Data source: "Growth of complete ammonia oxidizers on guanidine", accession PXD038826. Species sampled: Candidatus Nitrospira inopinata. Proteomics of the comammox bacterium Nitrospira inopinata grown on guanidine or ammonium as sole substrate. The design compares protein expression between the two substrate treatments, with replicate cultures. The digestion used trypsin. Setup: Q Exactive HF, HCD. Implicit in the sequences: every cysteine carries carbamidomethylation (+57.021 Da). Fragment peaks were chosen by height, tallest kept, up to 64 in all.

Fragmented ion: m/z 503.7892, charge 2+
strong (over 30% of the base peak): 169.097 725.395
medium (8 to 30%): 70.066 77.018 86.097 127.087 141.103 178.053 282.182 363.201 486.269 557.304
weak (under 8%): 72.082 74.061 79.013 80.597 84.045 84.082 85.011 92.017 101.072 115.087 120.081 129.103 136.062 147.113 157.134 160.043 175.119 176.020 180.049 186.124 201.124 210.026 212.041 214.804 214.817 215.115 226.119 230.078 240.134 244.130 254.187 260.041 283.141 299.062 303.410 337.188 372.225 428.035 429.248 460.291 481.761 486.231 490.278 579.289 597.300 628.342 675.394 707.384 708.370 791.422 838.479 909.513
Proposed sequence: PAIPAAGGPQK
Assignment confidence: 99%
Mods: none; Elemental formula: C45H75N13O13; Monoisotopic mass: 1005.5607 Da; Error: +3.1 ppm; Explained intensity: 71%; Bonds covered: 9 of 10; Observed mass: 1005.564 Da; Peptide ends: one end was not made by the enzyme
What each peak is: imm P (70.066) | imm Q-NH3 (84.045) | imm K-NH3 (84.082) | imm L/I (86.097) | imm Q (101.072) | y1-H2O (129.103) | a2 (141.103) | y1 (147.113) | b2 (169.097) | internal PQ (226.119) | internal PAA (240.134) | a3 (254.187) | b3 (282.182) | internal GPQ (283.141) | y8^2 (363.201) | y3 (372.225) | y4 (429.248) | y5 (486.269) | y6 (557.304) | y7 (628.342) | y8-NH3 (708.370) | y8 (725.395) | y9 (838.479) | y10 (909.513)